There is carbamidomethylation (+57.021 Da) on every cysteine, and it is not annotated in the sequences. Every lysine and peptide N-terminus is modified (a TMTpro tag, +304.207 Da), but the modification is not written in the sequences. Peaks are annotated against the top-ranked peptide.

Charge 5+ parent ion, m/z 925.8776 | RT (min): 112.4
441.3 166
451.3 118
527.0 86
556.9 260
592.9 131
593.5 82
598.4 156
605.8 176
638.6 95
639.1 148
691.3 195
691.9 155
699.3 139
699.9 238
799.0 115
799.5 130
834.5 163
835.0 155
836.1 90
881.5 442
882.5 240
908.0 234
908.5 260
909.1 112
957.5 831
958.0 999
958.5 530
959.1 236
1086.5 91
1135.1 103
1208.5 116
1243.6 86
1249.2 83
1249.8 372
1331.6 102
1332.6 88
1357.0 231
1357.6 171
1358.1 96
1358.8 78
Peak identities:
y1 +K 451.3
y2 +F 598.4
y4 +PW 881.5
y4 2+ 441.3
y9 2+ 691.3
b5 2+ 593.5
b7 2+ +PD 699.3
b9 2+ +TV 799.5
b10 2+ +A 835.0
b11 2+ +F 908.5
b12 2+ +V 958.0
b16 2+ 1135.1
y4 isotope 882.5
Likeliest peptide: KIGYN(deam)PDTVAFVPISGWNGDNM(ox)LEPSANMPWFK
Conf.: possible
Next best: KIGYNPDTVAFVPISGWN(deam)GDNM(ox)LEPSANMPWFK (unlikely); KIGYNPDTVAFVPISGWNGDN(deam)M(ox)LEPSANMPWFK (unlikely)
Too few site-determining ions to place the modification firmly.

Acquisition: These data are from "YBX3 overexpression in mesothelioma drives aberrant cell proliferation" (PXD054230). organism=Homo sapiens. Sample conditions: material: cultured cells; mixed conditions: mesothelioma patient-derived cell lines 7T, 8T, 13T and healthy primary control cells. The enzyme used for digestion was trypsin. Spectra were acquired by CID fragmentation; the instrument was Orbitrap Fusion Lumos. Fragment masses are of low resolution, good to about 0.5 m/z.